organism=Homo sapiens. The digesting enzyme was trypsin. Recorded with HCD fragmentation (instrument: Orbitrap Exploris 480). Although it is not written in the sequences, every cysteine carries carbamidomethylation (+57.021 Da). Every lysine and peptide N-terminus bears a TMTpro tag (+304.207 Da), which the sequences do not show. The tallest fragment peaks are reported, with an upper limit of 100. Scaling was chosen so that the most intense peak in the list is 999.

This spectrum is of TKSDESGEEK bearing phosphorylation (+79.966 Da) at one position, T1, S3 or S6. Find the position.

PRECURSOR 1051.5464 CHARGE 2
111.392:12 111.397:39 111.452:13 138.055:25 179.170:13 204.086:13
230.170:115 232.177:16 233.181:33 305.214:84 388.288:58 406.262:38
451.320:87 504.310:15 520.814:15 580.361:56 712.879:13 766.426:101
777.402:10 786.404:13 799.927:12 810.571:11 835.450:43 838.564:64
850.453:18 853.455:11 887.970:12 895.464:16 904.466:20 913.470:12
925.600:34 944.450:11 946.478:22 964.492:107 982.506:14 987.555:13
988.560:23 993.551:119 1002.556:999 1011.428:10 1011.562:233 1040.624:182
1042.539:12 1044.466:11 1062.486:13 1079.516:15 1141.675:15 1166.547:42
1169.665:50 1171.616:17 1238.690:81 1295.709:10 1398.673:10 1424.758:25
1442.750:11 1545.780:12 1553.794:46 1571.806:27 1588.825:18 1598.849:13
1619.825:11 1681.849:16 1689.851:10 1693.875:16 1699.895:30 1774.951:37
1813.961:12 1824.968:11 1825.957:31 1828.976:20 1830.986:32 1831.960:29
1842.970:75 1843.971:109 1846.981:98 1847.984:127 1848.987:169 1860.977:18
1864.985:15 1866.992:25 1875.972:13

Localization to S6 is in line with b3 at 925.600, b4 at 1040.624 and b5 at 1169.665; localization to S3 is not. For b2 at 838.564, b4 at 1040.624 and b5 at 1169.665, S6 gives a match and placement on T1 gives none. S6 is the modified position, so the peptide reads TKSDES(ph)GEEK.

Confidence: almost certain
Marked peaks: 451.320 is y1 +K | 580.361 is y2 +E | 766.426 is y4 +GE | 406.262 is b1 +T | 838.564 is b2 +K | 925.600 is b3 +S | 1040.624 is b4 +D | 1169.665 is b5 +E | 835.450 is y5-H3PO4 | 964.492 is y6-H3PO4 | 1044.466 is y6-H2O | 1079.516 is y7-H3PO4 | 1166.547 is y8-H3PO4 | 1598.849 is y9-H3PO4 | 799.927 is y9-H3PO4²⁺ | 1238.690 is b6-H3PO4 | 1295.709 is b7-H3PO4 | 1424.758 is b8-H3PO4 | 712.879 is b8-H3PO4²⁺ | 1553.794 is b9-H3PO4 | 777.402 is b9-H3PO4²⁺ | 810.571 is a2 | 1141.675 is a5 | 1002.556 is prec-H3PO4²⁺ | 1042.539 is prec-H2O²⁺ | 305.214 is intact tag